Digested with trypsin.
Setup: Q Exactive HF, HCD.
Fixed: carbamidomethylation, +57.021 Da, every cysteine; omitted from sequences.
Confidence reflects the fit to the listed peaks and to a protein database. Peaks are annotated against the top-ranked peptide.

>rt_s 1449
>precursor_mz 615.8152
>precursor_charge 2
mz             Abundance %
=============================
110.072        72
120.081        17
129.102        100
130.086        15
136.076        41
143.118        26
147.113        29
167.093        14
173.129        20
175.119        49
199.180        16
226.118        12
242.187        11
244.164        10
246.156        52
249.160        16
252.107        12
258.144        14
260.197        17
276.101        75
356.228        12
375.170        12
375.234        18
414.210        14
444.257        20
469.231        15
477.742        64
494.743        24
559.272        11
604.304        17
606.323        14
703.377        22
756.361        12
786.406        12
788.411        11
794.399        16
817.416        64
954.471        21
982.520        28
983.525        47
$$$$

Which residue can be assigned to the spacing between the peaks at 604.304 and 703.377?
The separation is 99.073, consistent with valine (V) at residue mass 99.068.

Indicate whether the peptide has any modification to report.
None.

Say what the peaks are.
  175.119 y1
  375.234 y3
  604.304 y5
  703.377 y6
  817.416 y7
  954.471 y8
  477.742 y8++
  559.272 y9++
  414.210 b3
  469.231 y8-NH3++
  249.160 a2
  110.072 Imm-H
  136.076 Imm-Y

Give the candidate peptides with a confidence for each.
IYHNVNDSIR, 99%

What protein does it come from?
3-oxoacid CoA-transferase (GEV33_003405, A0A8J6HS74), residues 155 to 164.